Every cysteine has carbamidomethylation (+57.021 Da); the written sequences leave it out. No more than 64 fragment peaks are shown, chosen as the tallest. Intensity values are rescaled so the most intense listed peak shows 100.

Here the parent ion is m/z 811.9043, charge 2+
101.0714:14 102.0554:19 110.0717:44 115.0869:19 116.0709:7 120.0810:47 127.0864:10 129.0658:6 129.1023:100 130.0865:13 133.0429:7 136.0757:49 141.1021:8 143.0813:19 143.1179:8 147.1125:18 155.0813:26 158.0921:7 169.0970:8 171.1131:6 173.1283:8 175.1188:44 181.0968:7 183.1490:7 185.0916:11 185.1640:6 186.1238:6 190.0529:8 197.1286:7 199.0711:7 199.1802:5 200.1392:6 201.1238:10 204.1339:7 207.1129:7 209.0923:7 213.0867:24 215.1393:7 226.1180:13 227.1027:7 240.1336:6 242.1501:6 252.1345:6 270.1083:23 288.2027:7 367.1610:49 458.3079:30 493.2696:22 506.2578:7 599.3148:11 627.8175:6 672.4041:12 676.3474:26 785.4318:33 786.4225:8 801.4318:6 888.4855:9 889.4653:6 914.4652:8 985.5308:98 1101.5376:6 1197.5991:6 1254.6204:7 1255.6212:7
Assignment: AAEPGPDPSEVDGLLR
Chance of being right: 0.99
Modified residues: none | Formula: C69H111N19O26 | Theoretical neutral mass: 1621.7948 Da | Explained intensity: 41% | Bond coverage: 10 of 15 | Observed mass: 1621.794 Da | Order taken from the database: P6-D7, S9-E10, V11-D12, G13-L14
Annotation: immonium E 102.0554, a_2 115.0869, b_2 143.0813, y_1-NH3 158.0921, y_1 175.1188, int(PGP) 252.1345, int(GPD) 270.1083, y_2 288.2027, int(PGPD) 367.1610, y_4 458.3079, y_9++ 493.2696, y_11++ 599.3148, y_12++ 627.8175, y_6 672.4041, y_13++ 676.3474, y_8 888.4855, y_9 985.5308, y_11 1197.5991, y_12 1254.6204, y_12 isotope 1255.6212

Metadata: Sample source (organism): Homo sapiens. The sample: material: peripheral blood mononuclear cells; treatment: inflammatory stimulation; extract: nuclear proteins; method: Q Exactive LC-MS/MS. MS2 fragmentation method: HCD.